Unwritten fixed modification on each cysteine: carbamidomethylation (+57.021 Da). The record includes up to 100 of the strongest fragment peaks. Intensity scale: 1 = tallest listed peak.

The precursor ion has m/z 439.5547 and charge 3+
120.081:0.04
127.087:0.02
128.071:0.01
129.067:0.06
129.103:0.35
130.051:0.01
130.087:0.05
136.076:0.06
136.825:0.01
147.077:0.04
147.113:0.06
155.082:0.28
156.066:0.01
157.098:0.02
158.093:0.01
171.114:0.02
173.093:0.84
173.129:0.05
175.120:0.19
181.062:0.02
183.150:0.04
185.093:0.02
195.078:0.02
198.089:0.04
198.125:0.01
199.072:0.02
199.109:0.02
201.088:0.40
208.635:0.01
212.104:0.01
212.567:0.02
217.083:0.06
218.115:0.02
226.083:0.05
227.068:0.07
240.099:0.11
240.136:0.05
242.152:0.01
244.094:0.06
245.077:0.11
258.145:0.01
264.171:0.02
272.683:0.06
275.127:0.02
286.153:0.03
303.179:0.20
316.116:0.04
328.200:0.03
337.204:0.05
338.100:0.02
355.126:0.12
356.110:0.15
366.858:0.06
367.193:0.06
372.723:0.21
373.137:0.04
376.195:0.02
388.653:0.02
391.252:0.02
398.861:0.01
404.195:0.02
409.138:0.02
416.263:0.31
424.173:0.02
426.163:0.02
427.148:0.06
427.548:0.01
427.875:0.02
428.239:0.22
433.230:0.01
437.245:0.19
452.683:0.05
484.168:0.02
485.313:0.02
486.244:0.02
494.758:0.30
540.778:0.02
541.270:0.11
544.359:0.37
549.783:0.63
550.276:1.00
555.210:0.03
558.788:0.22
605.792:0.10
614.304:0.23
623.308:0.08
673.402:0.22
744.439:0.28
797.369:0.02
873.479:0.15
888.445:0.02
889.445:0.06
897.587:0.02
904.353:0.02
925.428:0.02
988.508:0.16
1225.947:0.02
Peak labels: 175.120 [y1 +R] | 303.179 [y2 +Q] | 416.263 [y3 +L] | 208.635 [y3++] | 544.359 [y4 +K] | 272.683 [y4++] | 673.402 [y5 +E] | 337.204 [y5++] | 744.439 [y6 +A] | 372.723 [y6++] | 873.479 [y7 +E] | 437.245 [y7++] | 988.508 [y8 +D] | 494.758 [y8++] | 558.788 [y9++ +Q] | 623.308 [y10++ +E] | 201.088 [b2 +AE] | 158.093 [y1-NH3] | 286.153 [y2-NH3] | 264.171 [y4-NH3++] | 328.200 [y5-H2O++] | 428.239 [y7-H2O++] | 486.244 [y8-NH3++] | 549.783 [y9-H2O++] | 550.276 [y9-NH3++] | 614.304 [y10-H2O++] | 426.163 [b4-H2O] | 427.148 [b4-NH3] | 555.210 [b5-H2O] | 173.093 [a2] | 217.083 [int(DE-CO)] | 227.068 [int(DE-H2O)] | 240.136 [int(EK-H2O)] | 242.152 [int(LQ)] | 244.094 [int(QD)] | 245.077 [int(DE)] | 258.145 [int(EK)] | 316.116 [int(DEA)] | 355.126 [int(EQD-H2O)] | 373.137 [int(EQD)]
Possible peptides:
1) AEQDEAEKLQR, probability 99%
Mods: none | Monoisotopic mass: 1315.6368 Da | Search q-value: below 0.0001 | Protein: Ribosome biogenesis regulatory protein homolog (RRS1, Q15050) | Measured neutral mass: 1315.642 Da | Residues the ladder does not order: none

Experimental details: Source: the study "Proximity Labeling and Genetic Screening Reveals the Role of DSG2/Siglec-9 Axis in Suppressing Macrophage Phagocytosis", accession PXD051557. Species of origin: Homo sapiens. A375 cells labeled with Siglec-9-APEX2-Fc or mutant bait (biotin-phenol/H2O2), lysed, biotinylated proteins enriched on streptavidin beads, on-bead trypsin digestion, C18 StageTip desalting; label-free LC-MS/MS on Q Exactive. Sample conditions: strain: A375 melanoma cell line; material: cells; extract: streptavidin enrichment of biotinylated proteins. The digestion used trypsin. These are HCD spectra acquired on Q Exactive.